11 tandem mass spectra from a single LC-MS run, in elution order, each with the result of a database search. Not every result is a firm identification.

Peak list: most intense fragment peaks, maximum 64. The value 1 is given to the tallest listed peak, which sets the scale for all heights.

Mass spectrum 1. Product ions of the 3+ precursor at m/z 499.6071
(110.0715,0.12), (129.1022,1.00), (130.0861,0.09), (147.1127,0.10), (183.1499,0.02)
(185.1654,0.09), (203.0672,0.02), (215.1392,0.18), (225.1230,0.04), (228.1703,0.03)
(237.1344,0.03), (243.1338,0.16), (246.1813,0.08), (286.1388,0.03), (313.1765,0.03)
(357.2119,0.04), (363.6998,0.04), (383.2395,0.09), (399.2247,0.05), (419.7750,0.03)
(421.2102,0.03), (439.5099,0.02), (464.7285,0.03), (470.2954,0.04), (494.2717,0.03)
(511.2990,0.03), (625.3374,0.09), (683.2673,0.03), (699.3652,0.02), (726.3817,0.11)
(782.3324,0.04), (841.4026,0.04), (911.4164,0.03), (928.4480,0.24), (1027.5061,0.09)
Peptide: VKELVSDTNQHVK, 99%
Marked peaks:
mz,ion
129.1022,y1-H2O
928.4480,y8
215.1392,int EL-CO
243.1338,int EL
110.0715,imm(H)
726.3817,y6
147.1127,y1
625.3374,y5
1027.5061,y9
383.2395,y3
130.0861,y1-NH3
246.1813,y2
357.2119,b3
470.2954,b4
225.1230,int EL-H2O
841.4026,y7
363.6998,y6²⁺
237.1344,int HV
494.2717,y4-NH3
511.2990,y4
228.1703,b2
911.4164,y8-NH3
464.7285,y8²⁺
313.1765,y5²⁺
421.2102,y7²⁺
699.3652,y12²⁺
203.0672,int SD

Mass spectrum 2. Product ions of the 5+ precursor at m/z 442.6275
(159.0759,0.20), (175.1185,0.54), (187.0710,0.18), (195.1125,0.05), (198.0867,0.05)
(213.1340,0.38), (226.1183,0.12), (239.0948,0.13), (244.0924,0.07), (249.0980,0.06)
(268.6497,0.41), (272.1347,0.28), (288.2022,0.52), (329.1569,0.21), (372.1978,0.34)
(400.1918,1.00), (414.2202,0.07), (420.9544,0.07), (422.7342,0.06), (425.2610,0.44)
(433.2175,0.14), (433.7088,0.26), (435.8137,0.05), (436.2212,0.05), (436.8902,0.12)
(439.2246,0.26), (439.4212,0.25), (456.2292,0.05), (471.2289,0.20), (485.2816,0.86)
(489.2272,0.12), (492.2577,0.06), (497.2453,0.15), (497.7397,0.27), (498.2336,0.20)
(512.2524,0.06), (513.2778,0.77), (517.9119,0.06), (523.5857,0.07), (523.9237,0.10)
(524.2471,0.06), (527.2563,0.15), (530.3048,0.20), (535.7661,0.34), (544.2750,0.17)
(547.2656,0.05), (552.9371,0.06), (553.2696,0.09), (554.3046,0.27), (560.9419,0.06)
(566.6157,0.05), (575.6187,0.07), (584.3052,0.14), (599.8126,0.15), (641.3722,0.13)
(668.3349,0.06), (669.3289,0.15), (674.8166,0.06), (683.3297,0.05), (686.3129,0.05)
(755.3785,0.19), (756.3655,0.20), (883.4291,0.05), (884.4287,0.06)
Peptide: RDGALKGEQDKQQSNEHLR, 75%
Marked peaks:
mz,ion
400.1918,b4
485.2816,a5
513.2778,b5
175.1185,y1
288.2022,y2
425.2610,y3
268.6497,y4-H2O²⁺
213.1340,y3²⁺
535.7661,b10²⁺
372.1978,a4
272.1347,b2
554.3046,y4
497.7397,y8-NH3²⁺
439.2246,precursor-NH3⁵⁺
433.7088,y7-NH3²⁺
439.4212,precursor-NH3⁵⁺ isotope
329.1569,b3
159.0759,int GE-CO
756.3655,y12²⁺
755.3785,y6
187.0710,int GE
527.2563,b10-NH3²⁺
599.8126,b11²⁺
497.2453,y8-H2O²⁺
433.2175,y7-H2O²⁺
641.3722,b6
523.9237,y13³⁺ isotope
523.5857,y13³⁺
244.0924,int QD
414.2202,b8²⁺
683.3297,y11-NH3²⁺
883.4291,y7

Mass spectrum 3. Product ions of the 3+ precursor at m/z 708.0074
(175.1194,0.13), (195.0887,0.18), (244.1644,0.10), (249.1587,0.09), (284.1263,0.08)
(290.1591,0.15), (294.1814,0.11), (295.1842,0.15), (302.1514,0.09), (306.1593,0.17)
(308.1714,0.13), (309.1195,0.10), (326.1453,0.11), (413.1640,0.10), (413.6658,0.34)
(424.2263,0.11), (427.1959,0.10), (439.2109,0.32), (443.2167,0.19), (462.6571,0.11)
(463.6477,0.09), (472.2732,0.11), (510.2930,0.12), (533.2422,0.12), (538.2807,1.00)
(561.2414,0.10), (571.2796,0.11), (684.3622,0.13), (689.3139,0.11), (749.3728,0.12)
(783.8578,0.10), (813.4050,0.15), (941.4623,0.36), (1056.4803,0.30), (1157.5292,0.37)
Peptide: HGLMVPNNTTDQELQHMR as its M+1 isotope, 99%
Marked peaks:
mz,ion
538.2807,b5
1157.5292,y9
941.4623,y7
439.2109,b4
1056.4803,y8
443.2167,y3
195.0887,b2
306.1593,y2
290.1591,b3-H2O
813.4050,y6
684.3622,y5
175.1194,y1
308.1714,b3
749.3728,b7
571.2796,y4
326.1453,int PNN
783.8578,y13-NH3²⁺
427.1959,int PNNT
302.1514,int GLM

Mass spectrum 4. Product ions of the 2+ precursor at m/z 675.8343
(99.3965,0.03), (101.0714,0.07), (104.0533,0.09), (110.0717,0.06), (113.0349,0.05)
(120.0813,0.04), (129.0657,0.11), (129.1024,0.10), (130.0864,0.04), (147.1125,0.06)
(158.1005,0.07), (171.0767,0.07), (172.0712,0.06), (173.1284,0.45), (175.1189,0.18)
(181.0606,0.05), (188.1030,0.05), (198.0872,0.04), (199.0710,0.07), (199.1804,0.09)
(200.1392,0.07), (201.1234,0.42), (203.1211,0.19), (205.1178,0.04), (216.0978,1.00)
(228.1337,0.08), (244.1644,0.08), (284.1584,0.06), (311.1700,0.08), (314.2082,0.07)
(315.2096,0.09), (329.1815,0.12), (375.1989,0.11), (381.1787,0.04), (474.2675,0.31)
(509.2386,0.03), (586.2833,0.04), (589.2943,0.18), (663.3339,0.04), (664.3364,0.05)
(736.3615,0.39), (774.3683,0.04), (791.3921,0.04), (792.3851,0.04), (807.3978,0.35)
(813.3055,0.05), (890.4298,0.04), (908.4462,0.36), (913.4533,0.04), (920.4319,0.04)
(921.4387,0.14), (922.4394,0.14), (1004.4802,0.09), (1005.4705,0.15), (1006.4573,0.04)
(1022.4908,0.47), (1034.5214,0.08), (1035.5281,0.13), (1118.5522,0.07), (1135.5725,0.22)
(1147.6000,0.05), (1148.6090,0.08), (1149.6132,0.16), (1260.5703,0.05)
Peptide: TNLNTAFDVAER, 99%
Marked peaks:
mz,ion
216.0978,b2
1022.4908,y9
736.3615,y6
908.4462,y8
807.3978,y7
474.2675,y4
1135.5725,y10
175.1189,y1
589.2943,y5
1005.4705,y9-NH3
329.1815,b3
375.1989,y3
1004.4802,y9-H2O
311.1700,b3-H2O
228.1337,int NL
200.1392,int NL-CO
1118.5522,y10-NH3
199.0710,b2-NH3
188.1030,a2
198.0872,b2-H2O
120.0813,imm(F)
890.4298,y8-H2O

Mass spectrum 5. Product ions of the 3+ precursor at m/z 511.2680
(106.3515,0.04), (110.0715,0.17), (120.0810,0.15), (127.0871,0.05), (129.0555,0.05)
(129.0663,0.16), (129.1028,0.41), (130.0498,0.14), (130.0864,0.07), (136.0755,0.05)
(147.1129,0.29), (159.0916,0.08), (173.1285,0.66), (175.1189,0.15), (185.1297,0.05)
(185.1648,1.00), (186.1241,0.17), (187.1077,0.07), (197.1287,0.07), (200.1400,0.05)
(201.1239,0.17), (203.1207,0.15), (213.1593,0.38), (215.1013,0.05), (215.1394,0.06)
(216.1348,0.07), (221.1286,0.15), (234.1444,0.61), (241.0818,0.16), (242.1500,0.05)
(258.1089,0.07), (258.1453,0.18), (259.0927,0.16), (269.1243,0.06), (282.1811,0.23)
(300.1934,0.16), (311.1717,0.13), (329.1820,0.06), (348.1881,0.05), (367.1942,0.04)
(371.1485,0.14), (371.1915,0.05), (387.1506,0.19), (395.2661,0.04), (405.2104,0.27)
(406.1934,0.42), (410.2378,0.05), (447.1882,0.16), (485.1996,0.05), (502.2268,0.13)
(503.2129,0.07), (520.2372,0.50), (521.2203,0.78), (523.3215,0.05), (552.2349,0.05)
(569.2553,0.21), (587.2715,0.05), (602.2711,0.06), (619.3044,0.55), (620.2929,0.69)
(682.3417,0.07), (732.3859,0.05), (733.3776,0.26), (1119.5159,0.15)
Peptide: LVSIGAEEIVDGN[Deamidated]SK, 65%
Marked peaks:
mz,ion
185.1648,a2
521.2203,y5
620.2929,y6
173.1285,int SI-CO
234.1444,y2
406.1934,y4
129.1028,y1-H2O
213.1593,b2
147.1129,y1
733.3776,y7
282.1811,b3-H2O
387.1506,int GAEE
258.1453,int SIG
201.1239,int SI
259.0927,int EE
300.1934,b3
129.0663,int GA
241.0818,int EE-H2O
1119.5159,y11
258.1089,int GAE
503.2129,y5-H2O
216.1348,y2-H2O
130.0864,y1-NH3
187.1077,int VS
329.1820,int SIGA
602.2711,y6-H2O
242.1500,int IGA
371.1915,int IGAE
215.1013,int VD
523.3215,b6-H2O
395.2661,b4-H2O
367.1942,y7²⁺

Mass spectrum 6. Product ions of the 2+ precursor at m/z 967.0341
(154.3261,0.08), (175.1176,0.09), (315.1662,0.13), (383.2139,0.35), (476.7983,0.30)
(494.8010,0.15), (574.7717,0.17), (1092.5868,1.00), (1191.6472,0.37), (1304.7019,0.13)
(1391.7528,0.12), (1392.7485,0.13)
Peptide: ISNVQSIVPALEIAN[Deamidated]AHR, 90%
Marked peaks:
mz,ion
1092.5868,y10
1191.6472,y11
383.2139,y3
315.1662,b3
1392.7485,y13 isotope
1391.7528,y13
175.1176,y1

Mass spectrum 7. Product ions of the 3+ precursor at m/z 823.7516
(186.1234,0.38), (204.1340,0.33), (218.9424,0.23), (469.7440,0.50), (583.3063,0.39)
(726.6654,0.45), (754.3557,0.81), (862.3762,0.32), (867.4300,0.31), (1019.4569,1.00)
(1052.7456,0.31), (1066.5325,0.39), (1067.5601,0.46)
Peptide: PVTTPEEIAQVATISANGDEEIGK, 60%
Marked peaks:
mz,ion
1019.4569,y10
754.3557,b7
1066.5325,b10
186.1234,y2-H2O
204.1340,y2

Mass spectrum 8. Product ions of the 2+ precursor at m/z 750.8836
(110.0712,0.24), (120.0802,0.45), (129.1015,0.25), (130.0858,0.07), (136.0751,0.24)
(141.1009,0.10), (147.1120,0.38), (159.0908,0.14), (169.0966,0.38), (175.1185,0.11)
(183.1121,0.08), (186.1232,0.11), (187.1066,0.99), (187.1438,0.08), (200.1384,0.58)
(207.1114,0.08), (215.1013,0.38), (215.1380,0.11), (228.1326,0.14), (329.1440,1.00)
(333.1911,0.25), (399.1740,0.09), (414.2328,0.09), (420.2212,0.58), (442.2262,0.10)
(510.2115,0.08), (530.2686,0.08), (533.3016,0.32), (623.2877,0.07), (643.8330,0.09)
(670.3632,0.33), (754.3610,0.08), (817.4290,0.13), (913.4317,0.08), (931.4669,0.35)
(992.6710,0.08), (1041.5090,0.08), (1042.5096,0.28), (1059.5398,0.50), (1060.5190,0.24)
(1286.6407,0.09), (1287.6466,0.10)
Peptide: N[Deamidated]VNIQNFHISWK, 98%
Marked peaks:
mz,ion
329.1440,b3
187.1066,a2
200.1384,int NI-CO
420.2212,y3
1059.5398,y8
120.0802,imm(F)
147.1120,y1
215.1013,b2
931.4669,y7
670.3632,y5
533.3016,y4
1042.5096,y8-NH3
129.1015,y1-H2O
333.1911,y2
110.0712,imm(H)
228.1326,int NI
159.0908,imm(W)
817.4290,y6
442.2262,b4
643.8330,y10²⁺
414.2328,a4
399.1740,int NFH
1041.5090,y8-H2O
530.2686,y8²⁺
130.0858,y1-NH3

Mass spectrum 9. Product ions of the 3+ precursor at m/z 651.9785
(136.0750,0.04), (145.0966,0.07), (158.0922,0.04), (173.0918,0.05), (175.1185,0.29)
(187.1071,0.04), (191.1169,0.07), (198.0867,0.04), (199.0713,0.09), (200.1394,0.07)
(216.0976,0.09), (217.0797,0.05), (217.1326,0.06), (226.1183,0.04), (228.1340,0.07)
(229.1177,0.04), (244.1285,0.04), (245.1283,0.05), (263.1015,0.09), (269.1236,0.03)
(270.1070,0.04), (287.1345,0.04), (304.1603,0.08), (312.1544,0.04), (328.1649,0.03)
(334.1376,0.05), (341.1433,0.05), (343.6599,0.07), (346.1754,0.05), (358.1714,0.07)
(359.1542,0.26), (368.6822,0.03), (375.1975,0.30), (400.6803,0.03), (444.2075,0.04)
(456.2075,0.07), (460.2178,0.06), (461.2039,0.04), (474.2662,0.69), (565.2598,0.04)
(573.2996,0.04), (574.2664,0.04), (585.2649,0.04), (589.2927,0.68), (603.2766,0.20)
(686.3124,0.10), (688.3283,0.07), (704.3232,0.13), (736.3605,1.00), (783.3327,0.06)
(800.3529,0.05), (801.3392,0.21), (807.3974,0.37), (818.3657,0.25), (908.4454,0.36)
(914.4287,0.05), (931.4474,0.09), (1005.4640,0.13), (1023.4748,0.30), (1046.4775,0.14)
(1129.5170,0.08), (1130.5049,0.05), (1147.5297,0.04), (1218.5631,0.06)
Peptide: KDDPFTNLN[Deamidated]TAFDVAER, 99%
Marked peaks:
mz,ion
736.3605,y6
474.2662,y4
589.2927,y5
807.3974,y7
908.4454,y8
375.1975,y3
1023.4748,y9
175.1185,y1
359.1542,b3
818.3657,b7
801.3392,b7-NH3
603.2766,b5
1046.4775,b9
1005.4640,y9-H2O
704.3232,b6
686.3124,b6-H2O
263.1015,int FD
216.0976,int TN
931.4474,b8
199.0713,int N[Deamidated]T-H2O
304.1603,y2
1129.5170,b10-H2O
145.0966,int TA-CO
456.2075,b4
688.3283,int PFTNLN[Deamidated]
228.1340,int NL
343.6599,b6-H2O²⁺
200.1394,int NL-CO
358.1714,y3-NH3
460.2178,int PFTN
217.1326,int PF-CO
1218.5631,b11
914.4287,b8-NH3
217.0797,int N[Deamidated]T
800.3529,b7-H2O
173.0918,int TA
341.1433,b3-H2O
346.1754,int PFT
1130.5049,b10-NH3
245.1283,int PF
334.1376,int AFD
244.1285,b2
287.1345,y2-NH3
574.2664,b10²⁺
226.1183,b2-H2O
198.0867,int TN-H2O
565.2598,b10-H2O²⁺
444.2075,int TNLN[Deamidated]
229.1177,int LN[Deamidated]
585.2649,b5-H2O
573.2996,int PFTNL
461.2039,int DPFT
1147.5297,b10
158.0922,y1-NH3
400.6803,b7-H2O²⁺
328.1649,int PFT-H2O
368.6822,y6²⁺

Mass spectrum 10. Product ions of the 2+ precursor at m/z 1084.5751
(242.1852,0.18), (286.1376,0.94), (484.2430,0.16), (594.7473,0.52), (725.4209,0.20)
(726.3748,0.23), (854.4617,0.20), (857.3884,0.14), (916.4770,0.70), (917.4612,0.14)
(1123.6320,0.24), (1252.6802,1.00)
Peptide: DGILKPGDTIIEPTSGNTGIGL, 60%
Marked peaks:
mz,ion
1252.6802,b12
286.1376,b3
916.4770,y10
1123.6320,b11
242.1852,int LK
484.2430,int PGDTI

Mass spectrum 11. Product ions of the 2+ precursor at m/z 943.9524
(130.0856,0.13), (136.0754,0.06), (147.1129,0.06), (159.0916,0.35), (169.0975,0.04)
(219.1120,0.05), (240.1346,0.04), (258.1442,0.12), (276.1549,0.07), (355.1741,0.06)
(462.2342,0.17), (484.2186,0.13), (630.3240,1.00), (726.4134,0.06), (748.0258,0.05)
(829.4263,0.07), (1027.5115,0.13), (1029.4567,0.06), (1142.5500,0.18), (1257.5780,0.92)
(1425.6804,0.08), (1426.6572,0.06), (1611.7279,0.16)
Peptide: DDWDRDLLLDPAWEK, 90%
Marked peaks:
mz,ion
630.3240,y5
1257.5780,b10
159.0916,imm(W)
1142.5500,b9
462.2342,y3
1611.7279,b13
484.2186,int PAWE
130.0856,y1-NH3
258.1442,y2-H2O
1425.6804,b12
276.1549,y2
147.1129,y1
1029.4567,b8
355.1741,int PAW
169.0975,int PA

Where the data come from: Species of origin: Xenopus laevis. The sample was digested using trypsin. Data acquired on Q Exactive Plus.